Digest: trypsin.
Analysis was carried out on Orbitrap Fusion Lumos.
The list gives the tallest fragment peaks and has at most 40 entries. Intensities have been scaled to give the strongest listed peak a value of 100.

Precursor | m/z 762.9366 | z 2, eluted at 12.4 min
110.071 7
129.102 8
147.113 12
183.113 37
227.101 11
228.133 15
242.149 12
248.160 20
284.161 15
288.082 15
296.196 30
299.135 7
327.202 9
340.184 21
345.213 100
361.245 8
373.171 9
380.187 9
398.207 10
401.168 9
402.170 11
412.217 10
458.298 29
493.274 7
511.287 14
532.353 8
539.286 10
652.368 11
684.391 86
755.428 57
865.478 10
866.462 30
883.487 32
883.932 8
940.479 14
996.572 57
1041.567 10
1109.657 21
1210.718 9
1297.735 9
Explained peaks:
147.11  y1
248.16  y2
345.21  y3
458.30  y4
684.39  y6
755.43  y7
883.49  y8
996.57  y9
1109.66  y10
1297.74  y12
228.13  b3
129.10  y1-H2O
327.20  y3-H2O
865.48  y8-H2O
866.46  y8-NH3
398.21  b5-H2O
511.29  b6-H2O
227.10  internal PE
242.15  internal LQ
340.18  internal PEL
First choice: GAVSTLLQAPELPTK
Assignment confidence: firm
Mods: none | Chemical formula: C68H117N17O22 | Explained intensity: 70% | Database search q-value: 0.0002 | Observed mass: 1523.859 Da